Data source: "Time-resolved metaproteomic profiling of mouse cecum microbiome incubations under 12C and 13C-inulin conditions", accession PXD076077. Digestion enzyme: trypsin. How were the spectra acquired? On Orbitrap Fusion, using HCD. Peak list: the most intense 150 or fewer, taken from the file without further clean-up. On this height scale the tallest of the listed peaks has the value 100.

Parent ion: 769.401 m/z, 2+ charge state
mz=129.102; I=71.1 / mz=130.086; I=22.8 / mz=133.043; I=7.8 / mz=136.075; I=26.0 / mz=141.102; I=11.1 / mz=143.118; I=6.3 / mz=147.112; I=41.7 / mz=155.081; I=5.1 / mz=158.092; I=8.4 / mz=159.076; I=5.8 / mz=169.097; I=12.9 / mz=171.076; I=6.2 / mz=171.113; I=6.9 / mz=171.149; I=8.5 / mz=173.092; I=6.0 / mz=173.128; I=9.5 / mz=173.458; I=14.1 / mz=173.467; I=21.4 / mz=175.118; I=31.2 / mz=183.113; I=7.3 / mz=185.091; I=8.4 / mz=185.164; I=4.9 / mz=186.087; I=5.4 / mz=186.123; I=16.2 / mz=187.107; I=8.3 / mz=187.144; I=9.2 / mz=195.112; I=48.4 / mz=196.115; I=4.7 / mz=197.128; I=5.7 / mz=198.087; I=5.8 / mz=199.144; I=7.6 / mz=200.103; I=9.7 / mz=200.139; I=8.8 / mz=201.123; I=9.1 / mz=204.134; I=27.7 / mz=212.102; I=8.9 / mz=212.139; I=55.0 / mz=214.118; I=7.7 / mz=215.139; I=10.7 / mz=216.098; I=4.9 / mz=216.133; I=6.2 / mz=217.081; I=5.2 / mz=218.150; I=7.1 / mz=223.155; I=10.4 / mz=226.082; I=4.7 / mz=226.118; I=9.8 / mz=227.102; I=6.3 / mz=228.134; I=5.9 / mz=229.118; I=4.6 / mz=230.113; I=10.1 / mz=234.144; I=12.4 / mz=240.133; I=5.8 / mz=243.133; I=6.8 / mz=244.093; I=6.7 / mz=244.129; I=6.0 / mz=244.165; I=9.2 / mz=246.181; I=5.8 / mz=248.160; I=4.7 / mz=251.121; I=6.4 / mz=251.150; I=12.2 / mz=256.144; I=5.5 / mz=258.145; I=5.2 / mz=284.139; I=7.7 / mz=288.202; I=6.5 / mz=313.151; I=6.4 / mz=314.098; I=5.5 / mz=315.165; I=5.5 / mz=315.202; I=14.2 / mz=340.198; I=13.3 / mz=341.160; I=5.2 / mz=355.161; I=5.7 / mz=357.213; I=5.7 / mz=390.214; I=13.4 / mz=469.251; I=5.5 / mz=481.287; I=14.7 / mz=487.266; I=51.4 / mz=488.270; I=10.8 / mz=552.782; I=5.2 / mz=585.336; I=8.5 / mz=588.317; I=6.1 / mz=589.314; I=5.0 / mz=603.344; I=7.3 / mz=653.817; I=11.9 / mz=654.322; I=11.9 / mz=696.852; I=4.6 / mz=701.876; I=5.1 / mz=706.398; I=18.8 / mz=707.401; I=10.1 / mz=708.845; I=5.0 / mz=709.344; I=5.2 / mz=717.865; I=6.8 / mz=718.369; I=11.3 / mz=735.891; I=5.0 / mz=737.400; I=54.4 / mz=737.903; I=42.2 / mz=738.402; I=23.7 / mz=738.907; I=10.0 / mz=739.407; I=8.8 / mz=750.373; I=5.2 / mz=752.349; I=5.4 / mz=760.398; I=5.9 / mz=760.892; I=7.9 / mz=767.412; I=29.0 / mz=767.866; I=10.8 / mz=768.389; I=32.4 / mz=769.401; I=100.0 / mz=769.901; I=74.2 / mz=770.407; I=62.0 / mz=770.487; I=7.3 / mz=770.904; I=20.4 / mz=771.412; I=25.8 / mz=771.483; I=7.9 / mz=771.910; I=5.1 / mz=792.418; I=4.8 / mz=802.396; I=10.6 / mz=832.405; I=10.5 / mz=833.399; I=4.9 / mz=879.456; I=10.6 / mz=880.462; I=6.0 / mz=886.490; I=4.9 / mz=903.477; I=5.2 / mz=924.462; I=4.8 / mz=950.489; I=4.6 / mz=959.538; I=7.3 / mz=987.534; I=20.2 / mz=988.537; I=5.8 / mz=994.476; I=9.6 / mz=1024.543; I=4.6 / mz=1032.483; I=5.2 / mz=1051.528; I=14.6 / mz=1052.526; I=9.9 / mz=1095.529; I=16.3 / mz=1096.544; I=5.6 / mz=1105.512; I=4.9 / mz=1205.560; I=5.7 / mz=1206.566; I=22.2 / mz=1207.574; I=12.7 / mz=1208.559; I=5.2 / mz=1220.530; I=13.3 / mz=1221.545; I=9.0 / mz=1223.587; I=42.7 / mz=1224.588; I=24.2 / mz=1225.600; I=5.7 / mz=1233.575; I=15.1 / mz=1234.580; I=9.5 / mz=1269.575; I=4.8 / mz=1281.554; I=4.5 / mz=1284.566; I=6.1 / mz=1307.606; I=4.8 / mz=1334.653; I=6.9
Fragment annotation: 147.112 y1, 204.134 y2, 390.214 y3, 487.266 y4, 588.317 y5, 832.405 y7, 169.097 b2, 481.287 b5, 706.398 b7, 950.489 b9, 1051.528 b10, 1334.653 b12, 129.102 y1-H2O, 130.086 y1-NH3, 186.123 y2-H2O, 187.107 y2-NH3, 886.490 b9-CH4SO, 987.534 b10-CH4SO, 141.102 a2, 737.400 precursor-CH4SO^2, 760.398 precursor-H2O^2, 760.892 precursor-NH3^2, 769.401 precursor^2, 341.160 internal PWG, 488.270 y4 iso1, 707.401 b7 iso1, 737.903 precursor-CH4SO^2 iso1, 738.402 precursor-CH4SO^2 iso2, 738.907 precursor-CH4SO^2 iso3, 769.901 precursor^2 iso1, 770.407 precursor^2 iso2, 770.904 precursor^2 iso3, 988.537 b10-CH4SO iso1, 1052.526 b10 iso1
Peptide: APVGRPQPM[Oxidation]TPWGK
Certainty: 0.99
Could also be: none in contention
Monoisotopic mass: 1536.7871 Da
Matched intensity: 42%
Backbone bonds with an ion: 8 of 13
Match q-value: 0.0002
Neutral mass: 1536.787 Da
Residues the ladder does not order: A1-P2, V3-R5, P6-Q7, P8-M9